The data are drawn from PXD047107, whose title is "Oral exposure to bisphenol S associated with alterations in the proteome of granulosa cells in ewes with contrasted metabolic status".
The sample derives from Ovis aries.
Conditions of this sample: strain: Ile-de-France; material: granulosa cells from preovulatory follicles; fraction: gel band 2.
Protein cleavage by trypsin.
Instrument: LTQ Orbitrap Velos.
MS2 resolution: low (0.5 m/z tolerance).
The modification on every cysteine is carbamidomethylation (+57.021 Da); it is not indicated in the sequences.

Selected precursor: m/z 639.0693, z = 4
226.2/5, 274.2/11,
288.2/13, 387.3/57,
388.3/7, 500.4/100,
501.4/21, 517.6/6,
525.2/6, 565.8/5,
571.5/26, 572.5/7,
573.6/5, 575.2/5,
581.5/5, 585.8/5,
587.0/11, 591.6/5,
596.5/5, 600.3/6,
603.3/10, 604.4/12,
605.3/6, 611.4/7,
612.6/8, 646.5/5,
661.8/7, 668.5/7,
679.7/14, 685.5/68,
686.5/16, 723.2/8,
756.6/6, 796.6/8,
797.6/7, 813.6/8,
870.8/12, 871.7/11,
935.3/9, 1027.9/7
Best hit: KN[Deamidated]CELFEKHGEYGFQNALIVR
ID confidence: 50%
Not ruled out: KNCELFEKHGEYGFQN[Deamidated]ALIVR, probability 10%; KNCELFEKHGEYGFQ[Deamidated]NALIVR, probability 5%
Neutral mass: 2552.248 Da
Marked peaks (first sequence): b2-H2O = 226.2; y2 = 274.2; y3 = 387.3; y3 isotope = 388.3; y4 = 500.4; y4 isotope = 501.4; y5 = 571.5; y5 isotope = 572.5; y6 = 685.5; y6 isotope = 686.5; y7-NH3 = 796.6; y7 = 813.6; b14^2+ = 870.8; b15^2+ = 935.3